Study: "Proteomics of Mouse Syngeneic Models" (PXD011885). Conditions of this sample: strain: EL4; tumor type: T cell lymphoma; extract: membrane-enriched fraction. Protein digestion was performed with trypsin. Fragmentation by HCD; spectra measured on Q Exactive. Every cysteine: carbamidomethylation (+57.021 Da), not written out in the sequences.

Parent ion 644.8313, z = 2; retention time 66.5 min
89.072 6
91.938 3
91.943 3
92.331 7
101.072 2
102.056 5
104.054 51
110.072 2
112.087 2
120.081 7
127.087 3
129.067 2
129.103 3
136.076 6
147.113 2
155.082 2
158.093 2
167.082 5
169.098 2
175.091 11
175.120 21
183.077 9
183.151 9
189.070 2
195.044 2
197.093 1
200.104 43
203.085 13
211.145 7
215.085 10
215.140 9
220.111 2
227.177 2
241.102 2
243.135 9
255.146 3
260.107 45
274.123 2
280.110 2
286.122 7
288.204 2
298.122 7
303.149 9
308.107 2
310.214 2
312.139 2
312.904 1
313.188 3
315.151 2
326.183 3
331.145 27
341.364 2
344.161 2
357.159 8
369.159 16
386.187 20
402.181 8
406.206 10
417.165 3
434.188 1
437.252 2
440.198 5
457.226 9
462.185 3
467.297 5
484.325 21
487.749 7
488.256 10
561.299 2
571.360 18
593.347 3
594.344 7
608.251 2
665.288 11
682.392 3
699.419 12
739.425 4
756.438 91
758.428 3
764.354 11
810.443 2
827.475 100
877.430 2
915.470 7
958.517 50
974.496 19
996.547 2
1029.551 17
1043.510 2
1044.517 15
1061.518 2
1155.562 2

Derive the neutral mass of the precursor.
Neutral mass = 2 × (m/z − 1.00728) = 1287.648 Da.

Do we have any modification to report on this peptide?
Nope.

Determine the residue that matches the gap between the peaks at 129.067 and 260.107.
The residue mass of methionine (M) is 131.040, which matches the gap of 131.040.

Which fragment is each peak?
175.120 y1 +R | 288.204 y2 +L | 484.325 y4 +PV | 571.360 y5 +S | 699.419 y6 +Q | 756.438 y7 +G | 827.475 y8 +A | 958.517 y9 +M | 1029.551 y10 +A | 129.067 b2 +AG | 260.107 b3 +M | 331.145 b4 +A | 462.185 b5 +M | 158.093 y1-NH3 | 467.297 y4-NH3 | 682.392 y6-NH3 | 810.443 y8-NH3 | 101.072 a2 | 303.149 a4 | 434.188 a5 | 175.091 int. MA-CO | 189.070 int. GM | 203.085 int. MA | 274.123 int. AMA | 310.214 int. PVL | 104.054 immonium M | 112.087 immonium R-NH3

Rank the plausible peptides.
AGMAMAGQSPVLR - 0.99

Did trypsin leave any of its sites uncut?
None present.

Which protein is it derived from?
Polypyrimidine tract-binding protein 1 (Ptbp1, P17225), residues 172 to 184.

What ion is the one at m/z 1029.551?
The signal at m/z 1029.551 corresponds to y10, namely the last 10 residues (AMAGQSPVLR), charge 1+.